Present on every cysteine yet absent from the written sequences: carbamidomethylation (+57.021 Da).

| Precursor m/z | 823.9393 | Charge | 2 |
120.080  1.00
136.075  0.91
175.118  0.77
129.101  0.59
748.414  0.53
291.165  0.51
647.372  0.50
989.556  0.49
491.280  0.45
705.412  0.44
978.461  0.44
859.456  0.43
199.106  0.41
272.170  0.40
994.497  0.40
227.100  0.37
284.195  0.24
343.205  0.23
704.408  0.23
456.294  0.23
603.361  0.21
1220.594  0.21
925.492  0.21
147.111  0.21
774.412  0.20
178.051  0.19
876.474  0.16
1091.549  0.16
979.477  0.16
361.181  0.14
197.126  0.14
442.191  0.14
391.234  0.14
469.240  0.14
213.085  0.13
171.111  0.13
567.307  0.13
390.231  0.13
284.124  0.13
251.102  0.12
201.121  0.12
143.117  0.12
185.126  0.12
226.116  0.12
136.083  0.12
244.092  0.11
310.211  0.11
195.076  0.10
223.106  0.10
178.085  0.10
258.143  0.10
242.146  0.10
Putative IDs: {"LGIADGMLQTGVTVGSK": 0.99}
PTMs: none | Theoretical neutral mass: 1645.8709 Da | Mass error: -4.2 ppm | Matched intensity: 34% | Backbone bonds with an ion: 10 of 16 | Protein: NAD(P)H oxidoreductase RTN4IP1, mitochondrial (RTN4IP1, Q8WWV3) | Position in protein: 311-327 | Order taken from the database: L1-G2, A4-M7, G11-V12, G15-S16
Peaks accounted for:
y1 147.11
y3 291.17
y4 390.23
y5 491.28
y7 647.37
y8 748.41
y9 876.47
y10 989.56
b2 171.11
b3 284.20
y1-H2O 129.10
y9-NH3 859.46
a2 143.12
internal GIA 242.15
internal ADG 244.09
internal TGV 258.14

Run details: Species in the dataset: Homo sapiens and Mus musculus. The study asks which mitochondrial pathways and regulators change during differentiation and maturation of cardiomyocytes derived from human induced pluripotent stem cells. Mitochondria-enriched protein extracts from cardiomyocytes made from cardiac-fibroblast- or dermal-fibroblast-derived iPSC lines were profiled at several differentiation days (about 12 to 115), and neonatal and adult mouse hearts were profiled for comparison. Conditions of this sample: material: iPSC-derived cardiomyocytes; time: day 115 of differentiation; extract: mitochondria-enriched protein extract. Protease used: trypsin. Data acquired on Q Exactive.